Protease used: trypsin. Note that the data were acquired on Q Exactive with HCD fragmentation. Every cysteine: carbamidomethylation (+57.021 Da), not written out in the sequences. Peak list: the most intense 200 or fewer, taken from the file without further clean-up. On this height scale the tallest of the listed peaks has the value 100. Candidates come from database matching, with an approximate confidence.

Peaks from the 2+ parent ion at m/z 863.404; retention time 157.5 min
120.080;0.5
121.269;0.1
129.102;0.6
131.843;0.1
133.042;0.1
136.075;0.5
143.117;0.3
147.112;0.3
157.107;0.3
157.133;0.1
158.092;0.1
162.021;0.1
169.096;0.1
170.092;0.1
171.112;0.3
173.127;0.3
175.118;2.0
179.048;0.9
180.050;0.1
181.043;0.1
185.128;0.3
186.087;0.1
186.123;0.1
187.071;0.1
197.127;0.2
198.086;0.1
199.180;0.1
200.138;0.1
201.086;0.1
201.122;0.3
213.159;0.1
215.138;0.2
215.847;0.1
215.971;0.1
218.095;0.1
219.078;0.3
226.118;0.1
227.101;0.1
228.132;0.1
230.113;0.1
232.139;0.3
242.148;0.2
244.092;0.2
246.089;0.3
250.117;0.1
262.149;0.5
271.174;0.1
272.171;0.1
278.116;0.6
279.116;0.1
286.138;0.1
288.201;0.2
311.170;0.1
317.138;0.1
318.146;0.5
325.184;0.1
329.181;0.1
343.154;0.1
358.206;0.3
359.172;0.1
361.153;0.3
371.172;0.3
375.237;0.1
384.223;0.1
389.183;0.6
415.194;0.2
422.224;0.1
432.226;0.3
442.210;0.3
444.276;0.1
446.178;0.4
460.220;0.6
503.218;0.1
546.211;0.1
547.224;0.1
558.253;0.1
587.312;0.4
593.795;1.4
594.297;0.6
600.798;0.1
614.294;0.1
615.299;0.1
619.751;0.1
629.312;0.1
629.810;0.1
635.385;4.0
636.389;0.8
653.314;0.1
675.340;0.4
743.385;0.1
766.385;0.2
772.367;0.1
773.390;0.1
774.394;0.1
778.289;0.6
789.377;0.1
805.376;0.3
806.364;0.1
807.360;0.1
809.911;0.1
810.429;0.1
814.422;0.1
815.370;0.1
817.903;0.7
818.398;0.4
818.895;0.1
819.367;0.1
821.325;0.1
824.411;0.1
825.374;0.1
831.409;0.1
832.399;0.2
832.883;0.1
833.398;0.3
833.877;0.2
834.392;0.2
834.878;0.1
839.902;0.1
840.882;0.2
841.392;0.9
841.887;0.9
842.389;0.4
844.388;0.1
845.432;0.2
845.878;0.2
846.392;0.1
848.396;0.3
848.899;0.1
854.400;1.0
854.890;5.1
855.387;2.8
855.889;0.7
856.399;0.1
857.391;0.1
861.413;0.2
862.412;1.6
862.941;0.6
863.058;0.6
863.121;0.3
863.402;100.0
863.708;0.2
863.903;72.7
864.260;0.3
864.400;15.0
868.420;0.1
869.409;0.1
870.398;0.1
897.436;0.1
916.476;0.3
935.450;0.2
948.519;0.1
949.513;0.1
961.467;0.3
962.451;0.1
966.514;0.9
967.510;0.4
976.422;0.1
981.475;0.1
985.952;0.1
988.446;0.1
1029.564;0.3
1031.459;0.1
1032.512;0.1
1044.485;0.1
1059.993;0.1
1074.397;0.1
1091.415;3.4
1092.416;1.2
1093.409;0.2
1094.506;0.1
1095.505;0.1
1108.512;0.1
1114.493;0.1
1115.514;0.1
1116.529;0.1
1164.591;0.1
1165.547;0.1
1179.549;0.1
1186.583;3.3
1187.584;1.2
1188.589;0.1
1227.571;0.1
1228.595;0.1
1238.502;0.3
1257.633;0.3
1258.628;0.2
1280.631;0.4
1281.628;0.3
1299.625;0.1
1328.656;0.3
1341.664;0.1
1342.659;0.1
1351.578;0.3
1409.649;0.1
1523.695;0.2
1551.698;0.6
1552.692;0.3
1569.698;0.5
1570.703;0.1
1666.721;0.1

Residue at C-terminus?
R (arginine).

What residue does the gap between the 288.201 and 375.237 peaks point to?
It works out to 87.036, which fits serine (S) (residue mass 87.032).

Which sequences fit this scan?
1. RCETACPTDFLSIR | very high

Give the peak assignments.
175.118 → y(1)
288.201 → y(2)
375.237 → y(3)
635.385 → y(5)
948.519 → y(8)
1280.631 → y(11)
1409.649 → y(12)
1569.698 → y(13)
317.138 → b(2)
446.178 → b(3)
547.224 → b(4)
778.289 → b(6)
1091.415 → b(9)
546.211 → b(9)^2+
1238.502 → b(10)
619.751 → b(10)^2+
1351.578 → b(11)
1551.698 → b(13)
157.107 → y(1)-H2O
158.092 → y(1)-NH3
271.174 → y(2)-NH3
358.206 → y(3)-NH3
1074.397 → b(9)-NH3
1523.695 → a(13)
854.400 → precursor-H2O^2+
854.890 → precursor-NH3^2+
863.402 → precursor^2+
173.127 → internal-LS-CO
201.122 → internal-LS
120.080 → immonium F
133.042 → immonium C(cam)
636.389 → y(5) iso1
855.387 → precursor-NH3^2+ iso1
855.889 → precursor-NH3^2+ iso2
856.399 → precursor-NH3^2+ iso3
863.903 → precursor^2+ iso1
864.400 → precursor^2+ iso2
1092.416 → b(9) iso1
1093.409 → b(9) iso2
1281.628 → y(11) iso1
1552.692 → b(13) iso1
1570.703 → y(13) iso1

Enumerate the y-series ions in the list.
y1, y2, y3, y5, y8, y11, y12 and y13.

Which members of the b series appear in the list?
b2, b3, b4, b6, b9, b10, b11 and b13.